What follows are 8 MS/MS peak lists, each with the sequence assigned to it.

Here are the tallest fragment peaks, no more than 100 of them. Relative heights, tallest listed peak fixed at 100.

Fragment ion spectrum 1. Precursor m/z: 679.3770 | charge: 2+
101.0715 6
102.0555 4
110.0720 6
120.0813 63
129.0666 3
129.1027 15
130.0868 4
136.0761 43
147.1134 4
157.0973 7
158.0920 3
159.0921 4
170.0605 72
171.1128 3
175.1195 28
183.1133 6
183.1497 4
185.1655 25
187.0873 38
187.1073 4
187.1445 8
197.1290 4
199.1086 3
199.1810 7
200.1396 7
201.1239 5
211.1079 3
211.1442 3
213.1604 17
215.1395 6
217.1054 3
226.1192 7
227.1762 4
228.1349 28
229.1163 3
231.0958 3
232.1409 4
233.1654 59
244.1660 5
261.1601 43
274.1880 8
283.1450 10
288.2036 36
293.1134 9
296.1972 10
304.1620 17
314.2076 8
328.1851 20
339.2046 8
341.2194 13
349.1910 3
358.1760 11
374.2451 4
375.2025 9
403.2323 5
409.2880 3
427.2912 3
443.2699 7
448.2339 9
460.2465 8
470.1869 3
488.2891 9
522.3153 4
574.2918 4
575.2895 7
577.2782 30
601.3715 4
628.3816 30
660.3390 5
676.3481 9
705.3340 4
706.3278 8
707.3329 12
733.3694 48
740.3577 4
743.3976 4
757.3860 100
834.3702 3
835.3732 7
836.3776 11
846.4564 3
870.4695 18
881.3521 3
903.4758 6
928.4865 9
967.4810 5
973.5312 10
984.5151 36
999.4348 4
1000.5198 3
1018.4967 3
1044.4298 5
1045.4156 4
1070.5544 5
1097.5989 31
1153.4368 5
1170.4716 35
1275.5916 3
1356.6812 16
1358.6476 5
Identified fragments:
mz,ion
101.0715,immonium Q
102.0555,immonium E
120.0813,immonium F
158.0920,y(1)-17
175.1195,y(1)
233.1654,a(2)
261.1601,b(2)
288.2036,y(2)
339.2046,int LPQ
341.2194,int IIN
374.2451,b(3)
403.2323,y(3)
470.1869,int PQED
488.2891,b(4)
601.3715,b(5)
660.3390,y(5)
740.3577,y(6)-17
757.3860,y(6)
870.4695,y(7)
967.4810,y(8)-17
984.5151,y(8)
1070.5544,b(9)
1097.5989,y(9)
Sequence: FIINLPQEDLR, 99%

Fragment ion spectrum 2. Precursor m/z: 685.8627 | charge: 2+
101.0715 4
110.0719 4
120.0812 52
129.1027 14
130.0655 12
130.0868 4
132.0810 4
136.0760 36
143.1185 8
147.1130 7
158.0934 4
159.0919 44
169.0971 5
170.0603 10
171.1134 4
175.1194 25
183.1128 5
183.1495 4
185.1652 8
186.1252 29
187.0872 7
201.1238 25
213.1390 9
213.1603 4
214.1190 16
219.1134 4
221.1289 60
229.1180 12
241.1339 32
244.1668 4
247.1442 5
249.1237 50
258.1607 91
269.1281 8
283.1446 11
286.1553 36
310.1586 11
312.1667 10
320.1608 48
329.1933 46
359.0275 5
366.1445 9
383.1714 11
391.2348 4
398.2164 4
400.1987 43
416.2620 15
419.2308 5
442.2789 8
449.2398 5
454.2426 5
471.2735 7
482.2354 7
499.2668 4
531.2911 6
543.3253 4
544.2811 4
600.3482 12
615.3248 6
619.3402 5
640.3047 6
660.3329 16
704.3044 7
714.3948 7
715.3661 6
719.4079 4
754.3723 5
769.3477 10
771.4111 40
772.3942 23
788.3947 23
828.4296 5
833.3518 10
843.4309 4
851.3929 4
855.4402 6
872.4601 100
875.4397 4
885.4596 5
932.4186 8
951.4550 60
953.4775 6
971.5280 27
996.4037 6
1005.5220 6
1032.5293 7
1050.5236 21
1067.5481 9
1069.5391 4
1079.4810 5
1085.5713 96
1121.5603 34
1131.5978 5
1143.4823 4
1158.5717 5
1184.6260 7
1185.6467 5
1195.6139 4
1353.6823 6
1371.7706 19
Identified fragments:
mz,ion
158.0934,y(1)-17
159.0919,immonium W
175.1194,y(1)
183.1128,int VT-18
186.1252,int VN-28
201.1238,int VT
214.1190,int VN
258.1607,a(2)
286.1553,b(2)
312.1667,y(3)-17
329.1933,y(3)
383.1714,b(3)-17
400.1987,b(3)
442.2789,y(4)
471.2735,a(4)
482.2354,b(4)-17
499.2668,b(4)
543.3253,y(5)
600.3482,y(6)
640.3047,b(6)-17
714.3948,y(7)
771.4111,y(8)
855.4402,y(9)-17
872.4601,y(9)
971.5280,y(10)
1085.5713,y(11)
Sequence: WVNVTGNGTLPGR, 99%

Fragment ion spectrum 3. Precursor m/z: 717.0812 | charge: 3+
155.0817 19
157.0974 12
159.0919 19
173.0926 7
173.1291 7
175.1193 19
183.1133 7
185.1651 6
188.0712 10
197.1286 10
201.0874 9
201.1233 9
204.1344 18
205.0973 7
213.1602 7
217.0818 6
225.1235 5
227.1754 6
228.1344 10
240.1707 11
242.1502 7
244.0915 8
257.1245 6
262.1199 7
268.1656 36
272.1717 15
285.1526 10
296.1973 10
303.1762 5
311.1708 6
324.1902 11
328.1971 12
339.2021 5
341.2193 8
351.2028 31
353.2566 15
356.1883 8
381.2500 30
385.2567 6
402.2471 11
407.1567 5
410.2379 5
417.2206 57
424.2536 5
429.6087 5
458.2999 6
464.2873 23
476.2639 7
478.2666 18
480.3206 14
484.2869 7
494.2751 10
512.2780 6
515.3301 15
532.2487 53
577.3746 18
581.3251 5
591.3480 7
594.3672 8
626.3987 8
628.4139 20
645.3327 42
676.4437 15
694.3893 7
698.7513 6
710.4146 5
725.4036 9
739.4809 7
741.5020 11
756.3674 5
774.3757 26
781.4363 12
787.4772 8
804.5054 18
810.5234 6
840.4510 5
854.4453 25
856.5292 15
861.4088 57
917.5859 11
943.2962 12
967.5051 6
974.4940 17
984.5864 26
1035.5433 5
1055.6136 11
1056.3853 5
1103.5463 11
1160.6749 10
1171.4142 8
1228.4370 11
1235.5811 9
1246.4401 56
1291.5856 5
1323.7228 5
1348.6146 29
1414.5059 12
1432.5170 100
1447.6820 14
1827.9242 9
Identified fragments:
mz,ion
175.1193,y(1)
228.1344,b(3)
303.1762,y(2)
328.1971,a(4)
356.1883,b(4)
402.2471,y(3)
464.2873,y(8)^2
484.2869,y(9)-17^2
515.3301,y(4)
628.4139,y(5)
710.4146,b(8)
741.5020,y(6)
856.5292,y(7)
984.5864,y(9)
1055.6136,y(10)
Sequence: GIGQAVAIALAEAGADILLVQR, 90% / GVAGAGVLSIYDQLQVLLFGK as its M+1 isotope, 5%
Another sequence also explains some of the peaks.

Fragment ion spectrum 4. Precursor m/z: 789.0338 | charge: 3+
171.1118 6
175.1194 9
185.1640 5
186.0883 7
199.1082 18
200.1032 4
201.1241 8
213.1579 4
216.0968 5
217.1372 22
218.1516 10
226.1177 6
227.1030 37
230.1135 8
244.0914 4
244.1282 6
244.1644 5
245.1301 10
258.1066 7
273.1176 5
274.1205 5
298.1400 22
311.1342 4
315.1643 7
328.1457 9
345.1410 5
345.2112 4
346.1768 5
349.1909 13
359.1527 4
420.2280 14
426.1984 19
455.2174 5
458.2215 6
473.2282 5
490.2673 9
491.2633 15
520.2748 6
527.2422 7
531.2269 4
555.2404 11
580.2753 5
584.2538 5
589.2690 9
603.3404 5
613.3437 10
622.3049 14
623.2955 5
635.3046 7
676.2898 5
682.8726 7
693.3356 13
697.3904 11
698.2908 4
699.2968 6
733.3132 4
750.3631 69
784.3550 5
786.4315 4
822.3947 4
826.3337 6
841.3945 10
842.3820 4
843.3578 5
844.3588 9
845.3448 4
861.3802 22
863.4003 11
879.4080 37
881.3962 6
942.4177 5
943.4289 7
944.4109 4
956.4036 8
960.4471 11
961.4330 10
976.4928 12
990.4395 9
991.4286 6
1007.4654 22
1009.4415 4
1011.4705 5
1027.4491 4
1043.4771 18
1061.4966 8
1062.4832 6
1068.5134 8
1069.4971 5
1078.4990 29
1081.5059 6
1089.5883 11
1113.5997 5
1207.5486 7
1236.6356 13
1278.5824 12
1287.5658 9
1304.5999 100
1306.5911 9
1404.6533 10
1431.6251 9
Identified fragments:
mz,ion
171.1118,int TP-28
186.0883,int GQ
199.1082,int TP
200.1032,int AQ
201.1241,y(2)-17
216.0968,int TN
217.1372,a(2)
218.1516,y(2)
227.1030,int PE
230.1135,int QE-28
244.0914,int NE
245.1301,b(2)
258.1066,int QE
273.1176,int SGQ
274.1205,int AMA
298.1400,int PEA
345.1410,int TNE
346.1768,b(3)
349.1909,y(3)
420.2280,y(4)
426.1984,int PEAQ
458.2215,int LTNE
491.2633,y(5)
555.2404,int PEAQE
589.2690,b(5)
622.3049,y(6)
676.2898,b(6)
693.3356,y(7)
733.3132,b(7)
750.3631,y(8)
843.3578,b(8)-18
844.3588,b(8)-17
861.3802,b(8)
879.4080,y(9)
942.4177,b(9)-18
943.4289,b(9)-17
960.4471,b(9)
990.4395,y(10)-17
1007.4654,y(10)
1043.4771,b(10)-18
1061.4966,b(10)
1078.4990,y(11)
1207.5486,y(12)
1287.5658,b(12)
1304.5999,y(13)
Sequence: MLTNESGQVTPEAQEGAMAAMAK, 99%

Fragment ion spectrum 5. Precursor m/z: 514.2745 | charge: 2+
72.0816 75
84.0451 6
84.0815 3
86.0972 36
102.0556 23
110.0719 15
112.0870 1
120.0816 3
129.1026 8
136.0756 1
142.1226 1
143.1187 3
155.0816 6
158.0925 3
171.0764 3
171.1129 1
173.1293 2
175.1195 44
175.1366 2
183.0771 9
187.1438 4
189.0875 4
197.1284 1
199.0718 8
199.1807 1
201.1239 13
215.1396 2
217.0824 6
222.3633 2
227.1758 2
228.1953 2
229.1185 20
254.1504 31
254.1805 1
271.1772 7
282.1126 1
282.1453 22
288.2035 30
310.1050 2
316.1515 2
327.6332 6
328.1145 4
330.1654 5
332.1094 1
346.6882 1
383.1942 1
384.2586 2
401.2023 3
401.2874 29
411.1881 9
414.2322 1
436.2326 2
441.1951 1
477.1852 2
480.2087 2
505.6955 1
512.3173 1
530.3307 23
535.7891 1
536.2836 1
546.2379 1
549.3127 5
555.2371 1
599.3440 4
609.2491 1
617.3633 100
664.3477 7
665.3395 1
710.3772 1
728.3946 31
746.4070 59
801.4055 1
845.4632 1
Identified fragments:
mz,ion
72.0816,immonium V
84.0451,a(1)
86.0972,immonium L/I
102.0556,immonium E
112.0870,immonium R-17
143.1187,int AV-28
155.0816,a(2)
158.0925,y(1)-17
171.1129,int AV
175.1195,y(1)
183.0771,b(2)
189.0875,int ES-28
199.0718,int ES-18
199.1807,int LL-28
201.1239,int VE-28
217.0824,int ES
227.1758,int LL
229.1185,int VE
254.1504,a(3)
271.1772,y(2)-17
282.1453,b(3)
288.2035,y(2)
316.1515,int VES
330.1654,int SEL
383.1942,a(4)
384.2586,y(3)-17
401.2874,y(3)
411.1881,b(4)
414.2322,y(7)-18^2
480.2087,b(5)-18
512.3173,y(4)-18
530.3307,y(4)
609.2491,b(6)-18
617.3633,y(5)
728.3946,y(6)-18
746.4070,y(6)
Sequence: (-17.03)-QAVESELLR, 99%

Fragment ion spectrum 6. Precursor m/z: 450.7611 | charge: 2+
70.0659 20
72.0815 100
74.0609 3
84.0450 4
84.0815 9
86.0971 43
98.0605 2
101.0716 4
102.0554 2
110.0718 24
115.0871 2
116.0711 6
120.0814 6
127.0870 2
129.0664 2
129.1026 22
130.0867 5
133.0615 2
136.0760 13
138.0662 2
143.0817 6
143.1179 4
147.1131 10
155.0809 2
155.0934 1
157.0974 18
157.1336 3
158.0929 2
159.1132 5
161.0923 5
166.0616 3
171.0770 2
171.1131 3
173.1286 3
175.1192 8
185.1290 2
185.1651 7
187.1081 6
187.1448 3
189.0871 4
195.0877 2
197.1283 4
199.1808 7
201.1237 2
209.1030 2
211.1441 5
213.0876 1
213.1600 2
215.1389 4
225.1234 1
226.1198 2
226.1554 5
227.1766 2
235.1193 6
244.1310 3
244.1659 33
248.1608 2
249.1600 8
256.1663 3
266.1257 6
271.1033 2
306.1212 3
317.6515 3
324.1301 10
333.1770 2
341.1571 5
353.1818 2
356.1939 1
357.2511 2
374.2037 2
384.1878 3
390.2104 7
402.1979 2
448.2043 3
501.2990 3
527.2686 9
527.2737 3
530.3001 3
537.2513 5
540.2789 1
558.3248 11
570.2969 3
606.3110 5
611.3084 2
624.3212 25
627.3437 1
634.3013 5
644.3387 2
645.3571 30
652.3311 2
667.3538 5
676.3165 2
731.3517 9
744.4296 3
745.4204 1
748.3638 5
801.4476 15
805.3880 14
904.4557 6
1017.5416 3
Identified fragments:
mz,ion
70.0659,immonium P
72.0815,immonium V
84.0815,immonium K-17
86.0971,immonium L/I
129.1026,a(2)
130.0867,y(1)-17
147.1131,y(1)
157.0974,b(2)
159.1132,int VS-28
173.1286,int SL-28
187.1081,int VS
201.1237,int SL
211.1441,int LP
226.1198,int GVS-18
226.1554,y(2)-18
244.1310,int GVS
244.1659,y(2)
256.1663,b(3)
357.2511,y(3)
501.2990,y(5)
558.3248,y(6)
627.3437,y(7)-18
645.3571,y(7)
744.4296,y(8)
801.4476,y(9)
Sequence: VGVSGGSLPK, 99%

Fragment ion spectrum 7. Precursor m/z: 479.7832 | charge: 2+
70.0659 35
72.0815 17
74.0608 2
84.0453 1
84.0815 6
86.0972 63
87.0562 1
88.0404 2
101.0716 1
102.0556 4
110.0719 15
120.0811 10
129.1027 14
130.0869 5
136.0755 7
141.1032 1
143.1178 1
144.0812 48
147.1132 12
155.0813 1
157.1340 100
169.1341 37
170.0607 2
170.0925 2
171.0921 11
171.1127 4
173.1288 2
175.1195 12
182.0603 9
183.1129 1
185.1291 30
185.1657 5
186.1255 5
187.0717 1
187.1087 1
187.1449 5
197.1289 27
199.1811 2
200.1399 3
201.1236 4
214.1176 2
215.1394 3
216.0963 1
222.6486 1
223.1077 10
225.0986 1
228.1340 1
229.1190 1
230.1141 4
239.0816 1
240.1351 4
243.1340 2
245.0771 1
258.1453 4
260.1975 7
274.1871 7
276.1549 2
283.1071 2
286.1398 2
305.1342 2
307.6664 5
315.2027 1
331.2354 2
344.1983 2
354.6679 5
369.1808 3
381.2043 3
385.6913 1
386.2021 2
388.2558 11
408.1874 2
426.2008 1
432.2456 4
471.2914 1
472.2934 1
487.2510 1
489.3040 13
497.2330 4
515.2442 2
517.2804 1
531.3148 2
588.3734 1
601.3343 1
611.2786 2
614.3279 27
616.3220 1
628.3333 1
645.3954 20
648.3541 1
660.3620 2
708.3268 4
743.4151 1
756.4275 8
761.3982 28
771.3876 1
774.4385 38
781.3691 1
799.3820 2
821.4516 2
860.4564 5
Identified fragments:
mz,ion
72.0815,immonium V
74.0608,immonium T
84.0453,immonium E-18
84.0815,immonium K-17
86.0972,immonium L/I
102.0556,immonium E
129.1027,y(1)-18
130.0869,y(1)-17
147.1132,y(1)
157.1340,a(2)
173.1288,int VT-28
183.1129,int VT-18
185.1291,b(2)
187.0717,int EG
201.1236,int VT
215.1394,int IE-28
230.1141,int TGA
240.1351,int GVT-18
243.1340,int IE
258.1453,int GVT
260.1975,y(2)
286.1398,int EGV
331.2354,y(3)
388.2558,y(4)
471.2914,y(5)-18
489.3040,y(5)
588.3734,y(6)
628.3333,b(7)
645.3954,y(7)
756.4275,y(8)-18
774.4385,y(8)
Sequence: AIEGVTGALK, 99%

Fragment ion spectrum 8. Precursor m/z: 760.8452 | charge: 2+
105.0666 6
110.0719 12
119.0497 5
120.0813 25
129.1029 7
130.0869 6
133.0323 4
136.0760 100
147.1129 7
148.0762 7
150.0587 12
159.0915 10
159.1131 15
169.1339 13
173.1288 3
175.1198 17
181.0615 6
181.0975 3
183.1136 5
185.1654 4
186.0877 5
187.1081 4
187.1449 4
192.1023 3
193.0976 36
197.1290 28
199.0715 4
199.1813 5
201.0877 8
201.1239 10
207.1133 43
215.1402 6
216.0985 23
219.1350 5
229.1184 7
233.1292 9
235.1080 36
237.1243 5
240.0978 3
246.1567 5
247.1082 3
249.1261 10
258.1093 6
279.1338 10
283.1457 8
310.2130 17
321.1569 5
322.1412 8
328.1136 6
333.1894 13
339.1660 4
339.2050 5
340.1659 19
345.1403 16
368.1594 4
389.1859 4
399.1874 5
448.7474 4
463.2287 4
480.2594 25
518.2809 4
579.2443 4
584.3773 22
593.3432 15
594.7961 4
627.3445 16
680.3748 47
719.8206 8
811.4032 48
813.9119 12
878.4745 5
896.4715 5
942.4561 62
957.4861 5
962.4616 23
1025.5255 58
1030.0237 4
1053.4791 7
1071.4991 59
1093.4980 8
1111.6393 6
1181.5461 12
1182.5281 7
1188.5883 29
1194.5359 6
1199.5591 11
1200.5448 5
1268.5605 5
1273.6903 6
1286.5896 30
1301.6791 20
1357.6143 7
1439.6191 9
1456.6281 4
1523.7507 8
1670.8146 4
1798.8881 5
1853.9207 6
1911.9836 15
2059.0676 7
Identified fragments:
mz,ion
120.0813,immonium F
136.0760,immonium Y
173.1288,int SI-28
175.1198,y(1)
183.1136,int SI-18
201.1239,int SI
207.1133,a(2)
216.0985,int SQ
235.1080,b(2)
240.0978,int QE-18
246.1567,y(2)
258.1093,int QE
322.1412,b(3)
333.1894,y(3)
345.1403,int SQE
463.2287,y(4)-17
480.2594,y(4)
579.2443,b(5)
593.3432,y(5)
680.3748,y(6)
942.4561,y(8)
1053.4791,y(9)-18
1071.4991,y(9)
1181.5461,y(10)-18
1182.5281,y(10)-17
1199.5591,y(10)
1286.5896,y(11)
Sequence: YASQEMMSIFSAR, 99%

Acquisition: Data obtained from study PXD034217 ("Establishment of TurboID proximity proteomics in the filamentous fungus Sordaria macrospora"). This sample is of Sordaria macrospora origin. Protein cleavage by trypsin. Instrument for these spectra: Q Exactive HF. Where isotope peaks gave a fragment's charge, it was converted to its singly charged m/z.